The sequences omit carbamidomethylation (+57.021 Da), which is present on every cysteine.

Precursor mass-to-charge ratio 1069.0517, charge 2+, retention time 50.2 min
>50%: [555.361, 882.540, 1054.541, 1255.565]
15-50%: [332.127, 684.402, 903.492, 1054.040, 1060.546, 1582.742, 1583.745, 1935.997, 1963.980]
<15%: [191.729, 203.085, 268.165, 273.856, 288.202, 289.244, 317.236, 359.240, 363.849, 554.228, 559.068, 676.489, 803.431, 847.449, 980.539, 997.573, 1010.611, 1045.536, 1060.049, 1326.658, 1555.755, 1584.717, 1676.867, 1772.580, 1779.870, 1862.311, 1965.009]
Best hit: unidentified
Observed mass: 2136.089 Da

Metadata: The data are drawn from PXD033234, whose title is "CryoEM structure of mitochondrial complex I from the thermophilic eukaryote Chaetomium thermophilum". Source species: Thermochaetoides thermophila. Sample conditions: material: purified mitochondrial complex I. Enzymatic digestion was performed using trypsin. The peptide ions were fragmented by HCD; the mass spectrometer was Orbitrap Fusion Lumos.